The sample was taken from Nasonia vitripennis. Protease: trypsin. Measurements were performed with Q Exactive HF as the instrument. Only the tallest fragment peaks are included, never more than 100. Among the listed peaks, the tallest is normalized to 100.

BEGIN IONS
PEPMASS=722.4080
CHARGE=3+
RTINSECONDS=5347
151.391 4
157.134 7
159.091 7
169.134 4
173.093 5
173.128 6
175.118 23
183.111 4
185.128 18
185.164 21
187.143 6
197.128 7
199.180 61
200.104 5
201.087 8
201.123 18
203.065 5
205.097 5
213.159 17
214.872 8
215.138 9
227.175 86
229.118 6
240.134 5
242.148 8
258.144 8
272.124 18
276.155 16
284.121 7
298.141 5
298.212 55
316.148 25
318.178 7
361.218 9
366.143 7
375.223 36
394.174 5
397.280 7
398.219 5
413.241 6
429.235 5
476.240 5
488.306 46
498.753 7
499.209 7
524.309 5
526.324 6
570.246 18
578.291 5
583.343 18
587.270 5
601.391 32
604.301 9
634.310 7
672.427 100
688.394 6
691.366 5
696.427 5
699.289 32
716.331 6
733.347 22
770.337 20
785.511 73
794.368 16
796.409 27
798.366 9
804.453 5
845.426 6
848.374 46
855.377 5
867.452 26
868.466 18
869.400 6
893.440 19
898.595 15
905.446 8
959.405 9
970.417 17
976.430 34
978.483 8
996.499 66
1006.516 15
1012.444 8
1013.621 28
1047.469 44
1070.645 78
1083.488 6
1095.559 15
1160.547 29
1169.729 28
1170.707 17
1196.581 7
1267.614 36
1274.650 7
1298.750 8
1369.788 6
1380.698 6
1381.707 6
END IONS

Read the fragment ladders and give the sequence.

Since the precursor at m/z 722.4080 has charge 3+, its neutral mass is 2164.202 Da.

The y series goes from the C-terminus, and its starting value is water plus a proton (19.018):
y2 276.155: +257.137 = tentatively E + K, or R + T, order unknown
y3 375.223: +99.068 = V
y4 488.306: +113.083 = L/I
y5 601.391: +113.085 = L/I
y6 672.427: +71.036 = A
y7 785.511: +113.084 = L/I
y8 898.595: +113.084 = L/I
y9 1013.621: +115.026 = D
y10 1070.645: +57.024 = G
y12 1298.750: +228.105 = tentatively D + L/I, or E + V, or M + P, or N + N, order unknown
y13 1369.788: +71.038 = A
Interval from the last y ion to the full peptide (MH+): 795.42 = an open gap

The b series goes from the N-terminus, and its starting value is a proton (1.007):
b2 227.175: +226.168 = perhaps L/I + L/I
b3 298.212: +71.037 = A
b5 524.309: +226.097 = tentatively E + P, order unknown
b? 867.452: +343.143 = an open gap
b? 996.499: +129.047 = E
b? 1095.559: +99.060 = V
b? 1267.614: +172.055 = tentatively D + G, order unknown
b? 1380.698: +113.084 = L/I

From b 524.309, y 1369.788 and the neutral mass: 272.12 = an open gap

Partial sequence: (226.168 Da)A(226.097 Da)(272.12 Da)AEVGDLLALLV(257.137 Da). Mass does not tell L from I, so L stands for either.

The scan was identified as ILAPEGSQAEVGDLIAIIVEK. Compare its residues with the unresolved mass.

The gap of 226.168 is IL, calculated 226.168.
The gap of 226.097 is PE, calculated 226.095.
The gap of 272.12 is GSQ, calculated 272.112.
The gap of 257.137 is EK, calculated 257.138.
The peptide's calculated mass is 2164.199 Da.

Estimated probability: 0.99
Interpreted peaks: LA-CO internal (157.134), AE-CO internal (173.093), LA internal (185.128), IV-CO internal (185.164), a2 (199.180), QA internal (200.104), AE internal (201.087), EV-CO internal (201.123), IV internal (213.159), b2 (227.175), EV internal (229.118), y2-H2O (258.144), VGD internal (272.124), y2 (276.155), PEG internal (284.121), APE internal (298.141), b3 (298.212), y3 (375.223), AIIV internal (397.280), DLIA internal (413.241), y4 (488.306), b5 (524.309), PEGSQA internal (570.246), y5 (601.391), y6 (672.427), y7 (785.511), b9 (867.452), y8 (898.595), b10-H2O (978.483), b10 (996.499), y9 (1013.621), y10 (1070.645), b11 (1095.559), b13 (1267.614), y12 (1298.750), y13 (1369.788), b14 (1380.698), b14 M+1 (1381.707)